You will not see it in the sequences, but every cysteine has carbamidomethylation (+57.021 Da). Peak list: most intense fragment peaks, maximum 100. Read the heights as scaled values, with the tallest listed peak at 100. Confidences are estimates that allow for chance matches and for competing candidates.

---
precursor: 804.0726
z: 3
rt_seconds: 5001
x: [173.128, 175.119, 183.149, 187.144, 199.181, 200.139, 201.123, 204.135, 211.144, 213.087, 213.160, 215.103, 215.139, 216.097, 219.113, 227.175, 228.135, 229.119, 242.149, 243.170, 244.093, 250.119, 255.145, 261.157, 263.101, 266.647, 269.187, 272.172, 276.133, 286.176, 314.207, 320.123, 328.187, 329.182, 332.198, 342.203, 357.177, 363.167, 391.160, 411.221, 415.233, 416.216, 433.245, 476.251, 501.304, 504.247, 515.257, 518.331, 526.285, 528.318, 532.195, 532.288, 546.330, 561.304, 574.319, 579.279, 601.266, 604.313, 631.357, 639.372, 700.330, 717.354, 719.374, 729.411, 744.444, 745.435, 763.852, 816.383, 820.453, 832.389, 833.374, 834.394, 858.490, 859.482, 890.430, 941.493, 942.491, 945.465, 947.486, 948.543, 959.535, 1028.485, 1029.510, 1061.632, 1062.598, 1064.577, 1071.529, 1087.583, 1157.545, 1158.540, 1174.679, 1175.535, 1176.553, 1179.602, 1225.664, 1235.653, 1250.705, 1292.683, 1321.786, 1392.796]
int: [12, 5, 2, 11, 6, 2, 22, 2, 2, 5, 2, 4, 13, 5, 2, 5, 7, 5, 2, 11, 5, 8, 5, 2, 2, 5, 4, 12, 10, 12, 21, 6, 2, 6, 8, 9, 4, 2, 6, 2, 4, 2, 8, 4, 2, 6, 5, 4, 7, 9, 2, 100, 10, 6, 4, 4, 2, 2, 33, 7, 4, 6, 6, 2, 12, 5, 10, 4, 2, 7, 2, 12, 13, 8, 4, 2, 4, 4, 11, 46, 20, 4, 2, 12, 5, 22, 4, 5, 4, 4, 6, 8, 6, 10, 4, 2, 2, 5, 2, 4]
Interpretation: FDGALNVDLTEFQTNLVPYPR isolated at M+1
Posterior probability: 0.75
Next best: FDGALNVDLTEFQ[Deamidated]TNLVPYPR (prob. 0.05); something unlisted (prob. 0.20)
Neutral mass: 2409.196 Da (M+1 peak)
Matched peaks for the first candidate: y1 (175.12); int. GAL (242.15); int. DGA (244.09); y2-NH3 (255.15); b2 (263.10); y4++ (266.65); y2 (272.17); b3 (320.12); int. VDL (328.19); int. TNL (329.18); int. DGAL (357.18); a4 (363.17); b4 (391.16); a5 (476.25); b5 (504.25); y4-NH3 (515.26); y4 (532.29); b6-NH3 (601.27); y5 (631.36); b7-NH3 (700.33); b7 (717.35); y6 (744.44); b8 (832.39); y7 (858.49); y8-NH3 (942.49); b9 (945.47); y8 (959.54); b10-H2O (1028.49); y9 (1087.58); b11-H2O (1157.55); b11-NH3 (1158.54); b11 (1175.54)

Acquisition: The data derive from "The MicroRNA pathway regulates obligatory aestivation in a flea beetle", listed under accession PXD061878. Taxonomy: Psylliodes chrysocephalus. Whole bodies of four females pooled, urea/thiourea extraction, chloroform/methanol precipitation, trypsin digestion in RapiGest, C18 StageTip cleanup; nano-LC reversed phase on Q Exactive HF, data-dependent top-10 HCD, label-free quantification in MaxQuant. Sample details: material: whole body, adult females (pool of 4). The protein sample was treated with trypsin for digestion. Acquired with HCD fragmentation.